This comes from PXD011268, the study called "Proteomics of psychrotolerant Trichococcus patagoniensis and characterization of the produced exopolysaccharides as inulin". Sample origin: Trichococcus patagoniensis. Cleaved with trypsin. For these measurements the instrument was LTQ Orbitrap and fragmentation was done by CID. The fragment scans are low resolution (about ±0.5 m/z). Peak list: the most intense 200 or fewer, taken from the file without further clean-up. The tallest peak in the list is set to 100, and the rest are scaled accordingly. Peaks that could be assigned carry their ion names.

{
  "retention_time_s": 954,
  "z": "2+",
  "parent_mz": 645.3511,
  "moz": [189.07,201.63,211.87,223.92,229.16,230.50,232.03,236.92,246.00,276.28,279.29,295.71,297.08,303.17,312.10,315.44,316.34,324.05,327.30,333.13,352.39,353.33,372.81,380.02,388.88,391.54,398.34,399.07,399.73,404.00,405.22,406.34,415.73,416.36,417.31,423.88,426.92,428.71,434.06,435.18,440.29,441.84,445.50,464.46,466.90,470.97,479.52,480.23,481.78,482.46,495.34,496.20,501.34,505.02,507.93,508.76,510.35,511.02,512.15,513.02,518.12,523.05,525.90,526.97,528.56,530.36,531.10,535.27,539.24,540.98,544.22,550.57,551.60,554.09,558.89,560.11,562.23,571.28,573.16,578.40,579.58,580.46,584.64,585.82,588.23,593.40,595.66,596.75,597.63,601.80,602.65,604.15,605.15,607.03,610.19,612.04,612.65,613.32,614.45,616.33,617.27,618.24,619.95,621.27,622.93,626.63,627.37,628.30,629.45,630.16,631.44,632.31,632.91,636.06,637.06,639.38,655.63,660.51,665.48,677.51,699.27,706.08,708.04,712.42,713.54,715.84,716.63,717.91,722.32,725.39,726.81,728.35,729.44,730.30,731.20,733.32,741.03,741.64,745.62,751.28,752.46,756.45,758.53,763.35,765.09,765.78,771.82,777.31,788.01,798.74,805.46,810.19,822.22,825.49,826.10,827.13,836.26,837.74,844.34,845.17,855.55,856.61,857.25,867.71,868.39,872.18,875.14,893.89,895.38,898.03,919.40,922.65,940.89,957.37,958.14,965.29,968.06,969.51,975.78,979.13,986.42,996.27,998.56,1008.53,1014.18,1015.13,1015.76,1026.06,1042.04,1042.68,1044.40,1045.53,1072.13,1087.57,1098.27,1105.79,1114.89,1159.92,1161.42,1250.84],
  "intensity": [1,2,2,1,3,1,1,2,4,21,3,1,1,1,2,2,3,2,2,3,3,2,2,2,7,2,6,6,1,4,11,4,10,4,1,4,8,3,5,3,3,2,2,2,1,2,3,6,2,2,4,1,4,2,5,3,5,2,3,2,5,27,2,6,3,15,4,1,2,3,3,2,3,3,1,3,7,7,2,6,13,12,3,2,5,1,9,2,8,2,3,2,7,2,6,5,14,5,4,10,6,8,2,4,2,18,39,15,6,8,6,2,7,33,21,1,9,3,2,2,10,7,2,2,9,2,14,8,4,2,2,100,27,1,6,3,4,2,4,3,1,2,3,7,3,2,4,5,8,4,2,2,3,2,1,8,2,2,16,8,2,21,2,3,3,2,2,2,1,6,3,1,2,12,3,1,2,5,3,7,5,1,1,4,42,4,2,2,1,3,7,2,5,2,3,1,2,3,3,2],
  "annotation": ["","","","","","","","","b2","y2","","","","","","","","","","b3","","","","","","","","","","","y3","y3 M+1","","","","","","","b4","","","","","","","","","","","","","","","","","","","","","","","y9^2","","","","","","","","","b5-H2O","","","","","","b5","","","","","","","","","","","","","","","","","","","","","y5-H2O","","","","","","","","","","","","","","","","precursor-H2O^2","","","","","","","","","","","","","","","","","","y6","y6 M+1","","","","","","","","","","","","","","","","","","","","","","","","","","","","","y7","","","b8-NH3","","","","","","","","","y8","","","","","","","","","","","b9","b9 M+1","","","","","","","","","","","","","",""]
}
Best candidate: MNSTKPIIETR
Conf.: 99%
Mods: none
Theoretical neutral mass: 1288.6809 Da
Intensity explained: 30%
Backbone bonds with an ion: 6 of 10
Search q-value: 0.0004
Protein match: Phosphate ABC transporter ATP-binding protein (PhoT family) (C8U37_106144, A0A2T5IMF9)
Residues: 1-11
Species: Trichococcus patagoniensis
Precursor neutral mass: 1288.688 Da
Order taken from the database: M1-N2, P6-I8, T10-R11